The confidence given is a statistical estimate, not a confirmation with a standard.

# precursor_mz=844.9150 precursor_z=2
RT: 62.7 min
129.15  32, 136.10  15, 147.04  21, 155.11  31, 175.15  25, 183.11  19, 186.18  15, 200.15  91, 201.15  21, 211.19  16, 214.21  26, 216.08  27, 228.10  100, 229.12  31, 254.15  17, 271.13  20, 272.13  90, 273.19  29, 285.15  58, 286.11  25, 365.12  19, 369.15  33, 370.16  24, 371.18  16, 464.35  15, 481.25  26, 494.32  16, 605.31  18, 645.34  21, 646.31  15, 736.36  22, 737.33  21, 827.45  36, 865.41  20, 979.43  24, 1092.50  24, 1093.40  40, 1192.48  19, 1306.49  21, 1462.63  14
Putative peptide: NLGVNVNLENQEW[+31.9898]K
Reliability: probable
Modified residues: dioxidation on W13
Formula: C72H113N21O26
Calculated mass: 1687.8166 Da
Error: -0.7 ppm
Matched intensity: 40%
Bonds covered: 8 of 13
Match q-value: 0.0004
Order taken from the database: N1-L2, V4-V6, N7-L8, N10-Q11
Peak identities:
* 147.04 = y1
* 365.12 = y2
* 494.32 = y3
* 736.36 = y5
* 865.41 = y6
* 1092.50 = y8
* 228.10 = b2
* 285.15 = b3
* 129.15 = y1-H2O
* 605.31 = y4-NH3
* 211.19 = b2-NH3
* 481.25 = b5-NH3
* 200.15 = a2

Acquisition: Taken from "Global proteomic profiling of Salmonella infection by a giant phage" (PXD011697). Sample from Salmonella phage SPN3US. Recorded for this sample: material: cells; medium: M9CA medium with glucose. The digest was prepared with trypsin. Mass spectrometer used: Orbitrap Fusion Lumos. Low-resolution MS/MS; allow 0.5 m/z on fragment masses.